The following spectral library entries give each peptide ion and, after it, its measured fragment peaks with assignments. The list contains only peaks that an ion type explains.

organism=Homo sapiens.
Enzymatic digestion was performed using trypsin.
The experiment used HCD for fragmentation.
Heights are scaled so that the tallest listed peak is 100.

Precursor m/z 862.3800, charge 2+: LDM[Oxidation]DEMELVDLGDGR
201.1245	11	a2
229.1199	7	b2
232.1414	100	y2
245.0783	17	internal DE
263.0702	8	internal DM[Oxidation]
376.1530	32	b3
404.1914	29	y4
517.2763	80	y5
602.2178	37	b5-H2O
632.3043	73	y6
731.3763	63	y7
844.4559	51	y8
973.5070	35	y9
P(correct): 85%
Other contenders: LDMDEM[Oxidation]ELVDLGDGR - 10%